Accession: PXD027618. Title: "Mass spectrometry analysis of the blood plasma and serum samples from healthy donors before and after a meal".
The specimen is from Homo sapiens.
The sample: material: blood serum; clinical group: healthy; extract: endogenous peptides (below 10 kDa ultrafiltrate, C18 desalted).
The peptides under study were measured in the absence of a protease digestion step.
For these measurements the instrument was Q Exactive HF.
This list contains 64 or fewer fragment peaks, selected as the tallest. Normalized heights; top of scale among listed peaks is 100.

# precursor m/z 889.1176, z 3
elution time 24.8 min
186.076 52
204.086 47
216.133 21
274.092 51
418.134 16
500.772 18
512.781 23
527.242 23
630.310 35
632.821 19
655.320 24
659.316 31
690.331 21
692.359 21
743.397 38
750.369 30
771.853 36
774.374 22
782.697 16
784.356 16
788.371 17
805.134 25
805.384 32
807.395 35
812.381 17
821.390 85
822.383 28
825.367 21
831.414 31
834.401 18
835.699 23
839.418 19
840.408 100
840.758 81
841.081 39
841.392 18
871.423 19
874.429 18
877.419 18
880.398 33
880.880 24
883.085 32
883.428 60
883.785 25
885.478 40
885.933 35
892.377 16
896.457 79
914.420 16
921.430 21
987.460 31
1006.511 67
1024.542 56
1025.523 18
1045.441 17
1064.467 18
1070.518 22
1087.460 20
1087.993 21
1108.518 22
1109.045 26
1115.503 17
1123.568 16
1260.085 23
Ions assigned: 896.46 = y9; 1024.54 = y10; 512.78 = y10^2+; 527.24 = b5; 921.43 = b8; 632.82 = b11^2+; 690.33 = b12^2+; 771.85 = b13^2+; 821.39 = b14^2+; 692.36 = y13-H2O^2+; 774.37 = b7-H2O; 812.38 = b14-H2O^2+; 883.43 = precursor-NH3^3+
Peptide candidates:
  (pyro)-QGKTEKHESQKDYVKGFGGKFGVQ (90%)
Mods: cyclisation to pyroglutamate on the N-terminus | Elemental formula: C119H181N33O37 | Explained intensity: 25% | Backbone bonds with an ion: 7 of 23 | Source protein: Src substrate cortactin (CTTN, Q14247) | Residues: 216-239 | Neutral mass: 2664.331 Da